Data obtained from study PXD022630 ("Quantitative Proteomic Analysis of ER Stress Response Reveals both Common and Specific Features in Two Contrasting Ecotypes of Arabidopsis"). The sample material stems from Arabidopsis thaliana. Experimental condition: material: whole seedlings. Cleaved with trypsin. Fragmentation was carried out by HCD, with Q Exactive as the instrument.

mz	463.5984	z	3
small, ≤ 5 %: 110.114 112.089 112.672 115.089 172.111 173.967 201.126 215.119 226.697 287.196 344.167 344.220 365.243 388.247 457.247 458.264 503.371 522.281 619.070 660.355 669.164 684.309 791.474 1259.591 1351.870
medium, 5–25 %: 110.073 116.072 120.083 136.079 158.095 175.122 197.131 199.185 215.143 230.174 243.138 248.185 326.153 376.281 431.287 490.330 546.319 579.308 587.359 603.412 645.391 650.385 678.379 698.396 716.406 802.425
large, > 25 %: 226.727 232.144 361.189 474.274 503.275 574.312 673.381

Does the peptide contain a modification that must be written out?
Modified: yes (a TMT 6/10/11-plex tag on the N-terminus).

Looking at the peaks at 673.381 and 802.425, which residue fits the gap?
gap=129.044; residue=glutamate (E); residue mass=129.043

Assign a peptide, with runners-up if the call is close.
(tmt)-GTDAVEILEGR (very strong, 99%)

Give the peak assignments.
175.122 (y1), 232.144 (y2), 361.189 (y3), 474.274 (y4), 587.359 (y5), 716.406 (y6), 287.196 (b1), 388.247 (b2), 503.275 (b3), 574.312 (b4), 673.381 (b5), 802.425 (b6), 158.095 (y1-NH3), 215.119 (y2-NH3), 457.247 (y4-NH3), 698.396 (y6-H2O), 546.319 (a4), 645.391 (a5), 215.143 (EI-CO internal), 243.138 (EI internal), 112.089 (Imm-R-NH3), 230.174 (intact tag)

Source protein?
Phragmoplastin DRP1A (DRP1A, P42697), residues 219 to 229; the same sequence is also encoded elsewhere (other genes: 1).